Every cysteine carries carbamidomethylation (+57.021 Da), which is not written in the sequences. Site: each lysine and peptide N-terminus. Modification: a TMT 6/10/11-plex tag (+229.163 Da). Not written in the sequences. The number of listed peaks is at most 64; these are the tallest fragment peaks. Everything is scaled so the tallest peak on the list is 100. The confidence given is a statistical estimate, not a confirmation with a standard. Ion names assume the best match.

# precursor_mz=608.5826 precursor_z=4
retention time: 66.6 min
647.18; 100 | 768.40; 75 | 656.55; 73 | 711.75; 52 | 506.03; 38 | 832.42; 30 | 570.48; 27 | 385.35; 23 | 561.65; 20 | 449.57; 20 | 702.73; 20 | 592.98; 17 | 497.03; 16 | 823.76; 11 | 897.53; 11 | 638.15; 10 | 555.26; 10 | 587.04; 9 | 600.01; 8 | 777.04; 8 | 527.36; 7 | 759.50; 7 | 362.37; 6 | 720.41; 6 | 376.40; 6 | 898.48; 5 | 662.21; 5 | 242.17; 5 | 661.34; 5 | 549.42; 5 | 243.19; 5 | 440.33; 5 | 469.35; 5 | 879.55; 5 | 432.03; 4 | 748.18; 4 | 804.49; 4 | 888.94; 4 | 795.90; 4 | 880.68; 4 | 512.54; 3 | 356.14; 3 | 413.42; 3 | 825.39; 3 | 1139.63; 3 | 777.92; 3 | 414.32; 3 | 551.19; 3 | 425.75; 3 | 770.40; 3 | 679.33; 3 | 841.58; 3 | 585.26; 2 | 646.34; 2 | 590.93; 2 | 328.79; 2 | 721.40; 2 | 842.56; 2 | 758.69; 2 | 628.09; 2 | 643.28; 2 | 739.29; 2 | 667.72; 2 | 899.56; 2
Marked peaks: nothing assigned
Peptide call: none found

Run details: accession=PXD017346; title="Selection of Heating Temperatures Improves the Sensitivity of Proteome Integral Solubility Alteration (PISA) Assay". This sample is of Homo sapiens origin. Sample conditions: material: cell line lysate. Proteolysis: trypsin. Instrument: Orbitrap Fusion, CID. Fragment m/z values are accurate only to about 0.5.